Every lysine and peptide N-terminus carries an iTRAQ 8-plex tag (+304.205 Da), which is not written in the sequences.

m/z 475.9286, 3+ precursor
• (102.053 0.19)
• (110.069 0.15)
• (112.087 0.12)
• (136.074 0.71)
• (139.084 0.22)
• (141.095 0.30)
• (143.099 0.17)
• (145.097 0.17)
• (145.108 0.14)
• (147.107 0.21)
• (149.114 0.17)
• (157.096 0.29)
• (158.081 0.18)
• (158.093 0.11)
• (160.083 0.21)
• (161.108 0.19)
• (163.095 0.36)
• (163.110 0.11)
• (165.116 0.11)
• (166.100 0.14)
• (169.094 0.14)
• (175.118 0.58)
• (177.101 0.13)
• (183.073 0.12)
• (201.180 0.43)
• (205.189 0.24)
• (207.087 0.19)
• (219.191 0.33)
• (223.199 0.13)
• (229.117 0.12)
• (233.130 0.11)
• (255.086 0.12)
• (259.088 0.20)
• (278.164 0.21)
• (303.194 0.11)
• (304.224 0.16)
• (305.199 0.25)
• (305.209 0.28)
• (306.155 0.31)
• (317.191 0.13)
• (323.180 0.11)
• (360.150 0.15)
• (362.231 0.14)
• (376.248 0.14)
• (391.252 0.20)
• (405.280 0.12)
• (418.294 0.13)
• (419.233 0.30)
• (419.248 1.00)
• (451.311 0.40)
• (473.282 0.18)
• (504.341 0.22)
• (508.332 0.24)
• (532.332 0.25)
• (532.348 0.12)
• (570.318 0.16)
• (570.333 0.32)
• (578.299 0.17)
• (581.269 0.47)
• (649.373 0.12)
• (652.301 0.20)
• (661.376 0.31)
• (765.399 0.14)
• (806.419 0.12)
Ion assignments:
- 419.248: b1
- 175.118: y1
- 581.269: y5
- 661.376: b3
- 305.209: whole tag
- 532.332: b2
- 504.341: a2
- 391.252: a1
- 652.301: y6
- 102.053: Imm-E
- 360.150: y3-NH3
- 765.399: y7
- 112.087: Imm-R-NH3
- 158.093: y1-NH3
Candidate: NIELAGFSDR (prob. 90%)
PTMs: only the fixed ones
Calculated monoisotopic mass: 1424.7566 Da
Error: +5.1 ppm
Matched intensity: 30%
Neutral mass: 1424.764 Da

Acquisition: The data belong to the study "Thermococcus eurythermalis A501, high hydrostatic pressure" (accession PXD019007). The sample analysed here came from Thermococcus eurythermalis. Sample conditions: strain: A501; material: cells; medium: Thermococcales rich medium; genome: CP008887-CP008888. The proteins underwent trypsin digestion. The spectra were recorded on TripleTOF 5600.